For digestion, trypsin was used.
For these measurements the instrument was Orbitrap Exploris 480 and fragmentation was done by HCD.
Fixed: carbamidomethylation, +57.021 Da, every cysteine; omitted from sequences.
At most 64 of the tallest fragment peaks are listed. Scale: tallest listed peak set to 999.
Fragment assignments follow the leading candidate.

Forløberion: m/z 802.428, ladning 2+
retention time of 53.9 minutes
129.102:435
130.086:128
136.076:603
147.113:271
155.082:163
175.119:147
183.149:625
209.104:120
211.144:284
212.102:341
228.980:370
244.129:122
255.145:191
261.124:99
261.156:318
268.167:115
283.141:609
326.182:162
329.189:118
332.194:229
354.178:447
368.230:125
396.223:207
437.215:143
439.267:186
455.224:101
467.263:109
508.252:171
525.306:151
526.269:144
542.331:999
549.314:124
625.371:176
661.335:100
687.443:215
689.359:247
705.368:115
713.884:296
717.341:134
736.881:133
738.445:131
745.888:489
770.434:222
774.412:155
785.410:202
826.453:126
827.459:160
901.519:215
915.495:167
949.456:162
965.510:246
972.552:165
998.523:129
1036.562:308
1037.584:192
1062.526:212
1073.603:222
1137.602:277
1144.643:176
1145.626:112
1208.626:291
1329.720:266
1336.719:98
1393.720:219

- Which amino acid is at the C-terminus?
  Residue: lysine (K).

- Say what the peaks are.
  147.113 is y1; 261.156 is y2; 332.194 is y3; 542.331 is y5; 689.359 is y6; 965.510 is y8; 1036.562 is y9; 1137.602 is y10; 1208.626 is y11; 1393.720 is y14; 745.888 is y15^2; 211.144 is b2; 268.167 is b3; 396.223 is b5; 467.263 is b6; 915.495 is b10; 1062.526 is b11; 129.102 is y1-H2O; 130.086 is y1-NH3; 244.129 is y2-NH3; 525.306 is y5-NH3; 625.371 is y6-CH4SO; 901.519 is y8-CH4SO; 972.552 is y9-CH4SO; 1073.603 is y10-CH4SO; 1144.643 is y11-CH4SO; 1329.720 is y14-CH4SO; 736.881 is y15-H2O^2; 183.149 is a2; 368.230 is a5; 439.267 is a6; 770.434 is p-CH4SO^2; 155.082 is PG internal; 212.102 is PGG internal; 283.141 is PGGA internal; 354.178 is PGGAA internal; 455.224 is PGGAAT internal; 136.076 is imm Y

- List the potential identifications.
  LPGGAATAYLM(ox)PLANK, probability 99%

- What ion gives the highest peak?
  m/z 542.331 is y5: the last 5 residues (PLANK), charge 1+.